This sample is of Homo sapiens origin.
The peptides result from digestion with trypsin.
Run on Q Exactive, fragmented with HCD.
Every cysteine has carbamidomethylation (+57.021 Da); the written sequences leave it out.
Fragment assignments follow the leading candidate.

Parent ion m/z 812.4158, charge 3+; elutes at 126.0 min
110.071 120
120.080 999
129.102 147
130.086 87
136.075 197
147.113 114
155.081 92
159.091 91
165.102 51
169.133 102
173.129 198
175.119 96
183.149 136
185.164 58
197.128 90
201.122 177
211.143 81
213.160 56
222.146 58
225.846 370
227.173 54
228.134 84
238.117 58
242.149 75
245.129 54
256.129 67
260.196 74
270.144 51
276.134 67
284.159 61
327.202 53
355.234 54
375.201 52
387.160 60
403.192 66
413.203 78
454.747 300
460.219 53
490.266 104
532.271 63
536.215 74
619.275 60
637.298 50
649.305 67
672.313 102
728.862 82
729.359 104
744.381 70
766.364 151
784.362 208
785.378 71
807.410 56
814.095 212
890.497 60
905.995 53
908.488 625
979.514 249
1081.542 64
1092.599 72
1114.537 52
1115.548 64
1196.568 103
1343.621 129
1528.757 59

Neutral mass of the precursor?
2434.226 Da, the result of (m/z minus 1.00728) times 3.

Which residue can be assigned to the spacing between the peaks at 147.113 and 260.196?
Between the peaks lies a gap of 113.083, matching leucine or isoleucine (L/I), for which the residue mass is 113.084.

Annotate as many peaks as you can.
147.113,y(1)
260.196,y(2)
908.488,y(8)
454.747,y(8)^2
979.514,y(9)
490.266,y(9)^2
1092.599,y(10)
256.129,b(3)
403.192,b(4)
637.298,b(6)
784.362,b(7)
1081.542,b(10)
1196.568,b(11)
1343.621,b(12)
129.102,y(1)-18
130.086,y(1)-17
238.117,b(3)-18
766.364,b(7)-18
228.134,a(3)
375.201,a(4)
155.081,internal PG
169.133,internal PV-28
173.129,internal VT-28
197.128,internal PV
201.122,internal VT
227.173,internal II
245.129,internal FP
413.203,internal PVTD
536.215,internal PGYSM
120.080,imm(F)
136.075,imm(Y)

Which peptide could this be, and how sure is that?
PSAFFSFPVTDFIAPGYSMIIK
Assignment confidence: very high, 99%

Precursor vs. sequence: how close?
By calculation the m/z is 812.4167, which means an error of -1.1 ppm.

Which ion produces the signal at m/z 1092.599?
m/z 1092.599 is y(10): the last 10 residues (IAPGYSMIIK), charge 1+.

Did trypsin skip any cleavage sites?
None present.